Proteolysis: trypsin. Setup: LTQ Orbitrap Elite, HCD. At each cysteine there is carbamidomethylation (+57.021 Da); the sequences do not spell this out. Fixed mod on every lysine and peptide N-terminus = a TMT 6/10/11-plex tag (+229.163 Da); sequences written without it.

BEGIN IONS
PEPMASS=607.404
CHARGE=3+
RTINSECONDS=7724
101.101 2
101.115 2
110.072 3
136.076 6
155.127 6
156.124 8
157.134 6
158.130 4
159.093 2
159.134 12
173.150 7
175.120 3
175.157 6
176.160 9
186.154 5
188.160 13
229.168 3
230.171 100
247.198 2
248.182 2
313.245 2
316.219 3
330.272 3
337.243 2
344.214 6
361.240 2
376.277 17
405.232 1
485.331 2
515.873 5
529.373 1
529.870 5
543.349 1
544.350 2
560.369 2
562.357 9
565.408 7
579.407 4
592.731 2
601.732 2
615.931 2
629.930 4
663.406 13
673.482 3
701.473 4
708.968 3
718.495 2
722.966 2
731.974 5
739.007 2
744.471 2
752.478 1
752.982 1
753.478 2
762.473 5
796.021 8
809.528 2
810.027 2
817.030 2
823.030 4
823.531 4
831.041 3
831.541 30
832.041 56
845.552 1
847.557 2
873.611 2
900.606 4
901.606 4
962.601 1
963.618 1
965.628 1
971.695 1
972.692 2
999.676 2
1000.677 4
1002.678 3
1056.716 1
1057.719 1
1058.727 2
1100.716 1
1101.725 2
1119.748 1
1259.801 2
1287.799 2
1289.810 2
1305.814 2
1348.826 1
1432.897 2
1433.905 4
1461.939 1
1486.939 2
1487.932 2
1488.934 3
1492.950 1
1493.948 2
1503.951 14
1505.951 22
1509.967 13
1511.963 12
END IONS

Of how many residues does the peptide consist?
7 residues long.

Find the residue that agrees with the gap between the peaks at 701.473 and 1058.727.
The observed gap, 357.254, agrees with the residue mass of lysine (K) with a TMT 6/10/11-plex tag, 357.258.

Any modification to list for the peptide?
No, nothing to report.

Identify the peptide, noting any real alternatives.
NKKVTWK (99%)

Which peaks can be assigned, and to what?
whole tag 230.17
y1 376.28
y3 663.41
y2 562.36
b1 344.21
y4 762.47
b3²⁺ 529.87
b5²⁺ 629.93
b2 701.47
b4²⁺ 579.41
a1 316.22
a2 673.48
b3 1058.73
y5-H2O 1101.73
y2-H2O 544.35
prec-NH3³⁺ 601.73
y5²⁺ 560.37
b6²⁺ 722.97
W immonium 159.09